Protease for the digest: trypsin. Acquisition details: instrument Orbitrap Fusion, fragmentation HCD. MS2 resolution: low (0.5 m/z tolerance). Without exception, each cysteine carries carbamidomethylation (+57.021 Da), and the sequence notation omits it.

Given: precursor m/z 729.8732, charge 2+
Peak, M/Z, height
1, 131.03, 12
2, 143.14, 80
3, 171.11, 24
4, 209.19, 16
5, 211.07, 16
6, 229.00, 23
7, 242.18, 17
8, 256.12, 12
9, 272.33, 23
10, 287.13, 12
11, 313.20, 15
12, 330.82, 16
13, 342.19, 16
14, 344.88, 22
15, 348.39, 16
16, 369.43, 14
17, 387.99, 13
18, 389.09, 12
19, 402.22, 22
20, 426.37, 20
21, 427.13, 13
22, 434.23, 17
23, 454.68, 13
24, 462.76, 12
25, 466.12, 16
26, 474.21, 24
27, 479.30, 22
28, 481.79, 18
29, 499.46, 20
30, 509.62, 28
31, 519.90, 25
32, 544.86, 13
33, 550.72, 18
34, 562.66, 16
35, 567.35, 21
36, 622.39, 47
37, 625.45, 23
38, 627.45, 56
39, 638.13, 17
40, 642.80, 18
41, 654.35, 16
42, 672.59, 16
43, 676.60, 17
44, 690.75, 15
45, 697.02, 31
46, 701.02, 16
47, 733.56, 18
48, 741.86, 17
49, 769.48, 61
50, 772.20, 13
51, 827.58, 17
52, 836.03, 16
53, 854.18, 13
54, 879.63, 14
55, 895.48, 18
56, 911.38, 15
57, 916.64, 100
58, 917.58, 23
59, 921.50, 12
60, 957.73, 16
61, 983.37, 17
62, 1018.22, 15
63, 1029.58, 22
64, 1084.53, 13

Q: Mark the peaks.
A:
* 143.14 = a2
* 171.11 = b2
* 402.22 = a5
* 622.39 = y5
* 769.48 = y6
* 916.64 = y7
* 917.58 = y7 isotope
* 1029.58 = y8

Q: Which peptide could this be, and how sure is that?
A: AVDGSLFFINYGR, very high, 99%

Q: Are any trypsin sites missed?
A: It has none.